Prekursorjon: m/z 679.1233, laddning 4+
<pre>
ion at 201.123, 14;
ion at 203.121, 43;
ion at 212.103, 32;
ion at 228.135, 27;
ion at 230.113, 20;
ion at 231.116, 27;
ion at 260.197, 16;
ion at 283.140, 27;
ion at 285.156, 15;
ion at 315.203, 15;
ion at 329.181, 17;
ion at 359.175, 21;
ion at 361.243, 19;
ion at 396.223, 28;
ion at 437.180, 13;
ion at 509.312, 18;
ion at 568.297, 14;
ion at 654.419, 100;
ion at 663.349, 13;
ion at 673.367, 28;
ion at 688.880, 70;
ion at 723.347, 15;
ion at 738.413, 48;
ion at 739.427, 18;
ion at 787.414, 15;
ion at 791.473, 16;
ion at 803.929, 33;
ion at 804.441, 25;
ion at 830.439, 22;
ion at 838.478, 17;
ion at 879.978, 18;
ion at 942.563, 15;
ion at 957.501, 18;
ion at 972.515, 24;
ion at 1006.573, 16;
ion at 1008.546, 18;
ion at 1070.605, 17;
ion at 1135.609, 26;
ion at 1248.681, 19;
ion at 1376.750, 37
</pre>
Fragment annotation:
- y2, 260.20
- y3, 361.24
- y6, 654.42
- y7, 791.47
- y9, 1006.57
- y10, 1135.61
- y11, 1248.68
- y13, 1376.75
- y13++, 688.88
- y14++, 738.41
- y15++, 803.93
- b11, 1008.55
- y17-H2O++, 879.98
- b5-NH3, 437.18
- b7-NH3, 663.35
- internal-VT, 201.12
- internal-VM-CO, 203.12
- internal-NP, 212.10
- internal-GAV, 228.14
- internal-TGA, 230.11
- internal-VM, 231.12
- internal-PNA, 283.14
- internal-VTGA, 329.18
- internal-GAVM, 359.18
- internal-PNAL, 396.22
Putative peptide: GNPNALIVTGAVMVGAIETNHPPVTLK (prob. 0.90)
PTMs: none
Molecular formula: C120H201N33O36S
Theoretical neutral mass: 2712.4633 Da
Mass error: +0.3 ppm
Explained intensity: 72%
Bond coverage: 11 of 26
Source protein: Periplasmic tricarboxylate binding receptor (TctC) (tctC, Q1LHF5)
Protein positions: 88-114
Organism: Cupriavidus metallidurans
Order taken from the database: G1-A11, G15-A16, T19-N20, P22-V24, L26-K27

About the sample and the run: The sample material stems from Cupriavidus metallidurans CH34. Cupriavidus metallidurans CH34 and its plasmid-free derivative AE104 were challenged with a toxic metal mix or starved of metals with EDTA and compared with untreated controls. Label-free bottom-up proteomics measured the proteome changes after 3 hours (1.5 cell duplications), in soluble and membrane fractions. Sample details: medium: Tris-buffered mineral salt medium with sodium gluconate. Protein cleavage by trypsin. The peptide ions were fragmented by HCD; the mass spectrometer was Orbitrap Exploris 480.